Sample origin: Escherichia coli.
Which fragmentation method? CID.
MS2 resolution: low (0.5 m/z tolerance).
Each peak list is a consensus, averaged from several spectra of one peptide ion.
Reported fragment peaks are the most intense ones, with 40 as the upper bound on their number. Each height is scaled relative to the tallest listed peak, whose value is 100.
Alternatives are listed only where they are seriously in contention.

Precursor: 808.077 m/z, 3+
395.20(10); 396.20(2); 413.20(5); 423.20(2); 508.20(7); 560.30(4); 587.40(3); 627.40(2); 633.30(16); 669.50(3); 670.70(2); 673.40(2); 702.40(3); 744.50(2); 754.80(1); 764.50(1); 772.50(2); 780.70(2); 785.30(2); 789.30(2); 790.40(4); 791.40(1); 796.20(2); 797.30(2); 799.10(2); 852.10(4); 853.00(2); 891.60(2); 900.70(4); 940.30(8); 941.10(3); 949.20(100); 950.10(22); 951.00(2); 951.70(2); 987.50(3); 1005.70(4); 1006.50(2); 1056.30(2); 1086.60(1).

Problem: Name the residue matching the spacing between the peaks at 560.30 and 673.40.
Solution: The distance between the peaks is 113.10, which fits the residue mass of leucine or isoleucine (L/I), 113.08.

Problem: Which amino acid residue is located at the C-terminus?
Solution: The residue is arginine (R).

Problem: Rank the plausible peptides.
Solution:
1. Q(pyro)SITLPPHLDTGSSNFALHTFR: 99%

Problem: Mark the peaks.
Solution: 560.30 y4, 673.40 y5, 744.50 y6, 669.50 y12²⁺, 852.10 y15²⁺, 900.70 y16²⁺, 949.20 y17²⁺, 633.30 y17³⁺, 413.20 b4, 987.50 y8-H2O, 395.20 b4-H2O, 508.20 b5-H2O, 702.40 b7-H2O, 396.20 b4-H2O iso1

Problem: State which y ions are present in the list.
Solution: y4, y5, y6, y12, y15, y16 and y17.

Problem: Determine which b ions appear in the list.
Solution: b4.

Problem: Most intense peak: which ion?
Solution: The signal at m/z 949.20 is annotated y17²⁺: the last 17 residues (PPHLDTGSSNFALHTFR), charge 2+.